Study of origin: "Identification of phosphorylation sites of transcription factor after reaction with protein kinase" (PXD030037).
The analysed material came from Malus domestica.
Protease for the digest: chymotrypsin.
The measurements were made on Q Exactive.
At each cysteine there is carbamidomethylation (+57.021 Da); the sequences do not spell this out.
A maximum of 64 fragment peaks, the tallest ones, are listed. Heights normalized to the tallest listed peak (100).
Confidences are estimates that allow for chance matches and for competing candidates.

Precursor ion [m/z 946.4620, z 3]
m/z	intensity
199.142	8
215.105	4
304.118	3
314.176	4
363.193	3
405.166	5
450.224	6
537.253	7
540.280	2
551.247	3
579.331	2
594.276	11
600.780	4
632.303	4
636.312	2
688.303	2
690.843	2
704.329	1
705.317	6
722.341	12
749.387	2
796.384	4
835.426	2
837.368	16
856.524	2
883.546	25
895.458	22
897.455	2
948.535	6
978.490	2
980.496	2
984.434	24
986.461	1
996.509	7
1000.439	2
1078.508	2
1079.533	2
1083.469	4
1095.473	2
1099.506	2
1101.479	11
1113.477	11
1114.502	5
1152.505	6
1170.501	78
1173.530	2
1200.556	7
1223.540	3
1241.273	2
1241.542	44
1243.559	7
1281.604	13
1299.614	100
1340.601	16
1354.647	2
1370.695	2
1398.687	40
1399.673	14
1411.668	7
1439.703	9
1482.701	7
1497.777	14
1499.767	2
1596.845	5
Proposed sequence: VVTAAHCGVTTSDVVVAGEFDQGSSSEK - almost certain
PTMs: only the fixed ones | Monoisotopic mass: 2836.3185 Da | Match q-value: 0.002 | From protein: Chymotrypsinogen A (P00766) | Species: Bos taurus | Specificity: one end was not made by the enzyme
Peak assignments: 1299.614 b13; 1170.501 y11; 1241.542 y12; 1398.687 b14; 984.434 y9; 895.458 b9; 1340.601 y13; 837.368 y8; 1281.604 b26++; 722.341 y7; 594.276 y6; 1113.477 y10; 199.142 b2; 996.509 b10; 537.253 y5; 1152.505 y11-H2O; 705.317 y7-NH3; 450.224 y4; 405.166 int(TTSD); 1596.845 b16; 215.105 int(DV); 796.384 b8; 314.176 int(DVV); 1223.540 y12-H2O; 363.193 y3; 304.118 int(TSD); 978.490 b10-H2O; 1095.473 y10-H2O; 749.387 b15++; 1079.533 b11-H2O; 690.843 b14-H2O++; 579.331 b6; 540.280 b11-H2O++; 704.329 y7-H2O